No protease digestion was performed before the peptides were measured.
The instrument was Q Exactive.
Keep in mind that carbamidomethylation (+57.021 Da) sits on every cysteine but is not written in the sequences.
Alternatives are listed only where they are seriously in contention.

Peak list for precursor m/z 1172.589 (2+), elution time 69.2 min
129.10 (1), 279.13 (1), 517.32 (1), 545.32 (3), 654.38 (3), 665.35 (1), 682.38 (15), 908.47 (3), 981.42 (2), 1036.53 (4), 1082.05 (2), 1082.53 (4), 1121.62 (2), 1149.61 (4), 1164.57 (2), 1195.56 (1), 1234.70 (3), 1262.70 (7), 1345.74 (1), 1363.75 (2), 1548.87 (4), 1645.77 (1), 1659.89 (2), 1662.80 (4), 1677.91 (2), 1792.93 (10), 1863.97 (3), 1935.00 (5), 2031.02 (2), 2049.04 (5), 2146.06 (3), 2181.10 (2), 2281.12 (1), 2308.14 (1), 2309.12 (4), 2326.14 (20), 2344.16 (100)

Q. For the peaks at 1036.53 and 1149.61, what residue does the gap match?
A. Delta = 113.08; match: leucine or isoleucine (L/I) (residue mass 113.08).

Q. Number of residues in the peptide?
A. It has 20 residues.

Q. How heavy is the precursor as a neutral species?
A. The expression (m/z − 1.00728) × 2 evaluates to 2343.163 Da.

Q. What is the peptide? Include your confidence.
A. RQLFHPEQLITGKEDAANNY
Conf.: very strong

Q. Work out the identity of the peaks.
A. 517.32 = a4, 545.32 = b4, 654.38 = a5, 665.35 = b5-NH3, 682.38 = b5, 908.47 = b7, 981.42 = y9, 1036.53 = b8, 1082.05 = b19++, 1121.62 = a9, 1149.61 = b9, 1195.56 = y11, 1234.70 = a10, 1262.70 = b10, 1345.74 = b11-H2O, 1363.75 = b11, 1548.87 = b13, 1645.77 = y15-NH3, 1659.89 = b14-H2O, 1662.80 = y15, 1677.91 = b14, 1792.93 = b15, 1863.97 = b16, 1935.00 = b17, 2031.02 = b18-H2O, 2049.04 = b18, 2146.06 = b19-NH3, 2344.16 = prec

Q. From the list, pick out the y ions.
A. y9, y11 and y15.

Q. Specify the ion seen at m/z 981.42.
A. mz=981.42; ion=y9; description=the last 9 residues (GKEDAANNY), charge 1+

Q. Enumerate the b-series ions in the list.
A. b4, b5, b7, b8, b9, b10, b11, b13, b14, b15, b16, b17, b18 and b19.

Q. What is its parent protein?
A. Tubulin alpha-1A chain (Tuba1a, P68369), residues 84 to 103 (other genes whose proteins hold it: 6).